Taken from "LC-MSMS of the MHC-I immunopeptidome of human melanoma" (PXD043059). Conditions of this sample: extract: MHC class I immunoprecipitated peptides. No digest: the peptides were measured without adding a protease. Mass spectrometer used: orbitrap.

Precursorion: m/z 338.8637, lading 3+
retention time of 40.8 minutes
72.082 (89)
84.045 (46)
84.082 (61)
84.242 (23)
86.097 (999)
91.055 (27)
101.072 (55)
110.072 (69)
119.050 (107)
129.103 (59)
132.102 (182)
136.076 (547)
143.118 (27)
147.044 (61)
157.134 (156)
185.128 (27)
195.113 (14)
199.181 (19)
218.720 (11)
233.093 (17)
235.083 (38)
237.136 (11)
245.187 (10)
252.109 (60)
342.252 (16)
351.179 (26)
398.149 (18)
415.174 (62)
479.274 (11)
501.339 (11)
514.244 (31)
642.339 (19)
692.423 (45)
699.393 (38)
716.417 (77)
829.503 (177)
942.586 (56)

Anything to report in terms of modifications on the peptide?
No, none to report.

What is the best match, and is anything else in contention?
YNHVKQLL 99%

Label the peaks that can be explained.
132.102: y1, 245.187: y2, 501.339: y4, 415.174: b3, 514.244: b4, 642.339: b5, 398.149: b3-NH3, 237.136: int. HV, 252.109: int. NH, 351.179: int. NHV, 479.274: int. NHVK, 72.082: imm(V), 84.045: imm(Q-NH3), 84.082: imm(K-NH3), 86.097: imm(L/I), 101.072: imm(Q), 110.072: imm(H), 136.076: imm(Y)

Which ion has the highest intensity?
Peak at m/z 86.097, assigned imm(L/I): the immonium ion of leucine or isoleucine.

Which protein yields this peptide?
Exportin-5 (XPO5, Q9HAV4), residues 627 to 634.

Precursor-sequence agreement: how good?
With a calculated m/z of 338.8625, the error comes to +3.4 ppm.

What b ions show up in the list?
b3, b4 and b5.